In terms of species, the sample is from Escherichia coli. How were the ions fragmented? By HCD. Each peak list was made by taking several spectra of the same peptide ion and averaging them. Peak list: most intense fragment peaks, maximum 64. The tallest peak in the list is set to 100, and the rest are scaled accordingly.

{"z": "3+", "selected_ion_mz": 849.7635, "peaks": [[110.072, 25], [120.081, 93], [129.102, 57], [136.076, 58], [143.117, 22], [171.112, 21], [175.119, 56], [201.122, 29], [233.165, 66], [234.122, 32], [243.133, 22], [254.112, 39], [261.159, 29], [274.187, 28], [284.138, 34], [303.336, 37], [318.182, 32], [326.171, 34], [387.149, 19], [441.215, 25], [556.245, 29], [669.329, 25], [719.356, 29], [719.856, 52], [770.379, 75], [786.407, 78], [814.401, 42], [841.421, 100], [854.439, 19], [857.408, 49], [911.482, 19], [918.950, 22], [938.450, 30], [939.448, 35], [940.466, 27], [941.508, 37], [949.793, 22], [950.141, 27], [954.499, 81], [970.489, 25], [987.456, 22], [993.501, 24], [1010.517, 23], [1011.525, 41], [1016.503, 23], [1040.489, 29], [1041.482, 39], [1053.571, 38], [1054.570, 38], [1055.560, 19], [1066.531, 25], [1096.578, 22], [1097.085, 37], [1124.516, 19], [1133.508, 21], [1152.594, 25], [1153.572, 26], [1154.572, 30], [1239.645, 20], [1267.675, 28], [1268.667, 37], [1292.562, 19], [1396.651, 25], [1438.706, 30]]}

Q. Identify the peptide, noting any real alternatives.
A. FIGVM[Oxidation]SGTSLDGVDVVLATIDEHR (firm)

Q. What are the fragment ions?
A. 110.072 imm H, 120.081 imm F, 175.119 y_1, 233.165 a_2, 261.159 b_2, 318.182 b_3, 326.171 y_5-H2O++, 387.149 internal DGVD, 441.215 y_3, 556.245 y_4, 669.329 y_5, 770.379 y_6, 841.421 y_7, 911.482 y_17-H2O++, 940.466 y_18-NH3++, 954.499 y_8, 1053.571 y_9, 1054.570 y_9 13C, 1055.560 y_9 13C2, 1124.516 b_11, 1267.675 y_11, 1268.667 y_11 13C